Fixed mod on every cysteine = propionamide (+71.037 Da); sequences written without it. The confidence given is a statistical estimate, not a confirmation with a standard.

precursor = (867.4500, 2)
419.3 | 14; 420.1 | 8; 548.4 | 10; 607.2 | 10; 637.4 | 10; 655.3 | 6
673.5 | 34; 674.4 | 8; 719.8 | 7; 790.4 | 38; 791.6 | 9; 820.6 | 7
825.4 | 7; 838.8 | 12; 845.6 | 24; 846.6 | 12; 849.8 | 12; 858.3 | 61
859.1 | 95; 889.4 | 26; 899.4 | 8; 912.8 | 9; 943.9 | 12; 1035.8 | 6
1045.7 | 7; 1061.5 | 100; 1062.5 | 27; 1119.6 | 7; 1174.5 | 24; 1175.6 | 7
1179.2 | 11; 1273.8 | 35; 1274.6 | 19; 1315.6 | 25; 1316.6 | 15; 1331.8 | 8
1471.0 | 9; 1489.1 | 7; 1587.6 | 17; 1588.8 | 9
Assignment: RFDELEVGDIVGGTVK
Est. probability: 0.99
Mods: none | Mass error: -8.1 ppm | Neutral mass: 1732.885 Da
Assignments: b3 419.3, b4 548.4, b11++ 637.4, y7-H2O 655.3, y7 673.5, y7 iso1 674.4, b6 790.4, b6 iso1 791.6, y9 845.6, y9 iso1 846.6, p-H2O++ 858.3, b7 889.4, b9 1061.5, b9 iso1 1062.5, b10 1174.5, b10 iso1 1175.6, b11 1273.8, b11 iso1 1274.6, y13 1315.6, y13 iso1 1316.6, b14 1489.1, b15 1587.6, b15 iso1 1588.8

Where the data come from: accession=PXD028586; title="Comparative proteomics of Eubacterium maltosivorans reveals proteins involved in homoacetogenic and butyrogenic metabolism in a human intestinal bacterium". The sample was prepared from Eubacterium maltosivorans. The sample: material: cells; time: late exponential phase. Digested with trypsin. Fragmentation by CID; spectra measured on LTQ Orbitrap. Expect fragment mass errors of up to 0.5 m/z.